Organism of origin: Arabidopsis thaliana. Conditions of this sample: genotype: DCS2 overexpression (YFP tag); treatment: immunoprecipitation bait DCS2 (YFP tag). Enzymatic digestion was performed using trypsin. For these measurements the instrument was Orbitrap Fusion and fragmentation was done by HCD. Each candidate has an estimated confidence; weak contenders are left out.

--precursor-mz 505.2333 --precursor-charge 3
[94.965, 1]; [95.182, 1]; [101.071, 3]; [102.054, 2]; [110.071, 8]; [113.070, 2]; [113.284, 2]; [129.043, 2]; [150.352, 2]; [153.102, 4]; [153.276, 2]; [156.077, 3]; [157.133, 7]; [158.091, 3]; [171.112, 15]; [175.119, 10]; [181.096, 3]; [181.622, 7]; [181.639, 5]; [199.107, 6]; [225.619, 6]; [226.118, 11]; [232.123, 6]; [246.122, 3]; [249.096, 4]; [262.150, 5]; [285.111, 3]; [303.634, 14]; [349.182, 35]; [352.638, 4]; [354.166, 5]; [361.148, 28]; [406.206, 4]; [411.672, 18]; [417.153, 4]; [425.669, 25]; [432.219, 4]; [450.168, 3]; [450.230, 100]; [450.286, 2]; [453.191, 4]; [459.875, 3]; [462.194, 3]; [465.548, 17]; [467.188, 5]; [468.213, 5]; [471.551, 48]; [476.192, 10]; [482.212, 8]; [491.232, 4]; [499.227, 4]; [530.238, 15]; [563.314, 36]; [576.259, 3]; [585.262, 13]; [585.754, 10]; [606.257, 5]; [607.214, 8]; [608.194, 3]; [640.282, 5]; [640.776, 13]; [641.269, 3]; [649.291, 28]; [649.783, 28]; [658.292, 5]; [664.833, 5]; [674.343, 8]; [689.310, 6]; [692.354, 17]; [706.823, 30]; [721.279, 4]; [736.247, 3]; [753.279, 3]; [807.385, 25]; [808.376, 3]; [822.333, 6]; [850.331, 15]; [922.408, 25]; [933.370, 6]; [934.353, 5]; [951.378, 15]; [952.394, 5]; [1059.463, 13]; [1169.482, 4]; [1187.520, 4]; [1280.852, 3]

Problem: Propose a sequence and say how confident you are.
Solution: TPQQHDDELTSSR (prob. 99%)

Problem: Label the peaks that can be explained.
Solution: 101.071 = imm(Q), 102.054 = imm(E), 110.071 = imm(H), 158.091 = y1-17, 171.112 = a2, 175.119 = y1, 181.096 = b2-18, 199.107 = b2, 225.619 = y4^2+, 226.118 = PQ internal, 262.150 = y2, 349.182 = y3, 411.672 = b7^2+, 432.219 = y4-18, 450.230 = y4, 453.191 = y8-17^2+, 467.188 = b8-18^2+, 471.551 = y12^3+, 476.192 = b8^2+, 491.232 = PQQH internal, 499.227 = p-18^3+, 530.238 = y9^2+, 563.314 = y5, 585.262 = y10-18^2+, 585.754 = y10-17^2+, 606.257 = PQQHD internal, 649.291 = y11-18^2+, 649.783 = y11-17^2+, 658.292 = y11^2+, 674.343 = y6-18, 692.354 = y6, 706.823 = y12^2+, 807.385 = y7, 822.333 = b7, 922.408 = y8, 933.370 = b8-18, 934.353 = b8-17, 951.378 = b8, 1059.463 = y9, 1187.520 = y10